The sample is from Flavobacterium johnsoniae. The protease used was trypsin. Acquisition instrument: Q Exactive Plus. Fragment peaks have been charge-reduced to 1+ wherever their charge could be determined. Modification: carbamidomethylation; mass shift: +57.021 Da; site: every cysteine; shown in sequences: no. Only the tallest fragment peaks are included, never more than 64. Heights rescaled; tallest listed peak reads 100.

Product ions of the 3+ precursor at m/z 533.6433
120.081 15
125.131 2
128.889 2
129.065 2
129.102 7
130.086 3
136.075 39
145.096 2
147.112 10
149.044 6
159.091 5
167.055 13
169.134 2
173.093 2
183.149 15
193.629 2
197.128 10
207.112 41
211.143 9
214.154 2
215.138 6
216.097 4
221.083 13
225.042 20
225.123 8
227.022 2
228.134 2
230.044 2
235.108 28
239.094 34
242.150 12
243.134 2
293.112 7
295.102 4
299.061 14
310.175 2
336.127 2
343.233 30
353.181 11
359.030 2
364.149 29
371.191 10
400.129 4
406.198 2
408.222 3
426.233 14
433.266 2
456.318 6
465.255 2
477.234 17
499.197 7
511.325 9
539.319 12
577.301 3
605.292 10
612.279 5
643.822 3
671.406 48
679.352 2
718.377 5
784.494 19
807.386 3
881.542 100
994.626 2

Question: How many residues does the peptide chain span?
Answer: A total of 14 residues.

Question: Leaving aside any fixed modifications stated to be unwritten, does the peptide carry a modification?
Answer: Negative.

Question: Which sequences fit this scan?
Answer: AYELQIPLSQLPVK
Posterior probability: 99%

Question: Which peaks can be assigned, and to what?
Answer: 129.102 -> y1-H2O, 130.086 -> y1-NH3, 136.075 -> Y immonium, 147.112 -> y1, 169.134 -> int(PV-CO), 183.149 -> int(IP-CO), 197.128 -> int(PV), 207.112 -> a2, 211.143 -> int(IP), 214.154 -> int(LQ-CO), 215.138 -> int(EL-CO), 216.097 -> int(SQ), 225.123 -> int(EL-H2O), 235.108 -> b2, 242.150 -> int(LQ), 243.134 -> int(EL), 293.112 -> int(YE), 343.233 -> y3, 353.181 -> int(ELQ-H2O), 364.149 -> b3, 371.191 -> int(ELQ), 406.198 -> int(YEL), 426.233 -> int(PLSQ), 456.318 -> y4, 477.234 -> b4, 539.319 -> int(PLSQL), 577.301 -> a5, 605.292 -> b5, 671.406 -> y6, 718.377 -> b6, 784.494 -> y7, 881.542 -> y8, 994.626 -> y9

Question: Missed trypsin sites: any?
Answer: No missed cleavages.

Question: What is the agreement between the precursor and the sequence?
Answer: Error +0.1 ppm vs. calculated m/z 533.6433.